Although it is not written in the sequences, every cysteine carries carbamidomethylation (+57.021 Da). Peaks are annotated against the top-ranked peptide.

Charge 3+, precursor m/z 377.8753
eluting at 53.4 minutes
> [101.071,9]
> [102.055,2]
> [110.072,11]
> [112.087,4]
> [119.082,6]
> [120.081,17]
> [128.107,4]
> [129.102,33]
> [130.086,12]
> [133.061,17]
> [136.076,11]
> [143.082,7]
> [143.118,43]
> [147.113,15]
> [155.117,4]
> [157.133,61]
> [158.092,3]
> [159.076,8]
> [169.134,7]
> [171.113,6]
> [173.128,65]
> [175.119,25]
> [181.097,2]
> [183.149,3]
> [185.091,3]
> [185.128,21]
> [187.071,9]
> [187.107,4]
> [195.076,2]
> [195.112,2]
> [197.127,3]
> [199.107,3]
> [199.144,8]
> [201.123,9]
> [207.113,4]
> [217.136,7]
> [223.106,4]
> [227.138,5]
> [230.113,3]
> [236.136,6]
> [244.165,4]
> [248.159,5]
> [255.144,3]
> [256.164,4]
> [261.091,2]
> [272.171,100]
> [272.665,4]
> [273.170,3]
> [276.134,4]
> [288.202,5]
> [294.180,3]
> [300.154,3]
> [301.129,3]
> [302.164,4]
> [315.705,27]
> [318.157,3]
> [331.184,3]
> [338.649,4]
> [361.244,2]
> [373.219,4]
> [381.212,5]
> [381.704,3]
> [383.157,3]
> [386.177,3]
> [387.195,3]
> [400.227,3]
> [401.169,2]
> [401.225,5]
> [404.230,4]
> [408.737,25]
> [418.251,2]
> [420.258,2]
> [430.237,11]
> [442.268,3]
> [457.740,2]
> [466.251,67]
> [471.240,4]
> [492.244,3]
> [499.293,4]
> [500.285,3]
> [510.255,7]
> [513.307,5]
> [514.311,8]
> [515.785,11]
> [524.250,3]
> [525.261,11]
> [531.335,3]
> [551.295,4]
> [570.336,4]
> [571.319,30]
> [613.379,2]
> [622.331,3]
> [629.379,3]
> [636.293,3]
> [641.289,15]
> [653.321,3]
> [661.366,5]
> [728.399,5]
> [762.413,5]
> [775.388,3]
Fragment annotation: 175.119 -> y1, 418.251 -> y3, 531.335 -> y4, 315.705 -> y5++, 373.219 -> y6++, 408.737 -> y7++, 466.251 -> y8++, 515.785 -> y9++, 201.123 -> b2, 158.092 -> y1-NH3, 401.225 -> y3-NH3, 514.311 -> y4-NH3, 613.379 -> y5-NH3, 728.399 -> y6-NH3, 400.227 -> y7-NH3++, 457.740 -> y8-NH3++, 173.128 -> a2, 401.169 -> int(VDAD), 112.087 -> Imm-R-NH3
Sequence: TVDADVLSRR
Confidence: secure
Mods: none
Formula: C46H82N16O17
Monoisotopic mass: 1130.6044 Da
Intensity explained: 29%
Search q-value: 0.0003
Taxon: Mus musculus
Neutral mass: 1130.604 Da

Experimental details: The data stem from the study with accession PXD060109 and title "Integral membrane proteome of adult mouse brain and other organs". The sample was prepared from Mus musculus. Sample conditions: genotype: wild type; material: intestine; extract: integral membrane fraction (carbonate-extracted); time: adult. Digested with trypsin.